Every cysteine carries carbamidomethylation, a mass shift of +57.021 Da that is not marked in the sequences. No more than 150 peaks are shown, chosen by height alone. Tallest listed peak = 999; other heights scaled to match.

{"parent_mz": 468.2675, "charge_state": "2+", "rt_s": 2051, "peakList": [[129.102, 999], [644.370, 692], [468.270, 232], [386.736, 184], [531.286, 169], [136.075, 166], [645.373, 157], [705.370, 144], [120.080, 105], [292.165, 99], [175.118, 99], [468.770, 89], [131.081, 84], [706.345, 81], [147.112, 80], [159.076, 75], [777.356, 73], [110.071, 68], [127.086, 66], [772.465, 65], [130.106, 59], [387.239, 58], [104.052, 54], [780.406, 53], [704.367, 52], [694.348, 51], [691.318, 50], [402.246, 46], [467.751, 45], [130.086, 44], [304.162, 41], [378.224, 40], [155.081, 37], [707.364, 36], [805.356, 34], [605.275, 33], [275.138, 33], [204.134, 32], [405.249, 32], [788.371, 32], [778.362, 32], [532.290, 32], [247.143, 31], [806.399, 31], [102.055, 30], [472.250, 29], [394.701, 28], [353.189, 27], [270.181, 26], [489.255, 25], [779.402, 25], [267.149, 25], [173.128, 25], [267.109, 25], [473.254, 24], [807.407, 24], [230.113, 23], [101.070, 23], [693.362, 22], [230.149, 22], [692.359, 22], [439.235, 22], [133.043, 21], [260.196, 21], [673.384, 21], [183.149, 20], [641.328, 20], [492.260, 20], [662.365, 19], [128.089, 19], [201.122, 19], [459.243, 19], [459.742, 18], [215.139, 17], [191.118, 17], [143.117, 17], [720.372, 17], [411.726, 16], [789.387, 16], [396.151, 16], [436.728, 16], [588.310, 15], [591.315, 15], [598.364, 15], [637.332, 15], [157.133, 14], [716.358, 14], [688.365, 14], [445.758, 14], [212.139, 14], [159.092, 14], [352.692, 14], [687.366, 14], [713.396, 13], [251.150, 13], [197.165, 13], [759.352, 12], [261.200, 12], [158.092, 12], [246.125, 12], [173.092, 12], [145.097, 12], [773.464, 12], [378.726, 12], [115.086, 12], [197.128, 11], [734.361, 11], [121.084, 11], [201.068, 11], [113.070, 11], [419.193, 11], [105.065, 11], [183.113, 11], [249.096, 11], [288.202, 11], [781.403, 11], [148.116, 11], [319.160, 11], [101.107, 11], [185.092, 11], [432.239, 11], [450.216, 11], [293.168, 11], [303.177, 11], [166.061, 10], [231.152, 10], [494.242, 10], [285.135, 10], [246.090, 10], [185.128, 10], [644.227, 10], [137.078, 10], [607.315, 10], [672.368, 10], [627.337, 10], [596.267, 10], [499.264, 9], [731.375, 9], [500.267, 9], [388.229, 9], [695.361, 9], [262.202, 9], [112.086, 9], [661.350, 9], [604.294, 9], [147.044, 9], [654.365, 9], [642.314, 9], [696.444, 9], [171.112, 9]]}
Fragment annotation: 175.118 = y1 +R, 288.202 = y2 +I, 402.246 = y3 +N, 531.286 = y4 +E, 644.370 = y5 +I, 772.465 = y6 +K, 386.736 = y6++, 292.165 = b2 +YK, 405.249 = b3 +I, 158.092 = y1-NH3, 378.224 = y6-NH3++, 275.138 = b2-NH3, 468.270 = precursor++, 101.107 = K immonium, 102.055 = E immonium, 112.086 = R-NH3 immonium, 136.075 = Y immonium, 137.078 = Y immonium iso1, 293.168 = b2 iso1, 378.726 = y6-NH3++ iso1, 387.239 = y6++ iso1, 468.770 = precursor++ iso1, 532.290 = y4 iso1, 645.373 = y5 iso1, 773.464 = y6 iso1
Sequences that fit:
1) YKIENIR (0.99)
Theoretical neutral mass: 934.5236 Da; Error: -3.4 ppm; Protein: Ubiquitin carboxyl-terminal hydrolase (Uchl5, G3HUN1); Protein positions: 281-287; Protein's organism: Cricetulus griseus; Observed mass: 934.520 Da; Residues whose order the peaks leave open: none

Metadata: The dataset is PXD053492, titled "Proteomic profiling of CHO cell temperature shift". Sample species: Cricetulus griseus. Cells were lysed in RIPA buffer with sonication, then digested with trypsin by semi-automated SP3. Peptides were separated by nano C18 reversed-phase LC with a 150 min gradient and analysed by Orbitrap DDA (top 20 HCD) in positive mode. Conditions of this sample: strain: CHO-K1 (monoclonal antibody producing); material: cells; medium: SFM-II; treatment: temperature shift to 31 °C. Proteins were digested with trypsin. The peptide ions were fragmented by HCD; the mass spectrometer was Orbitrap Eclipse.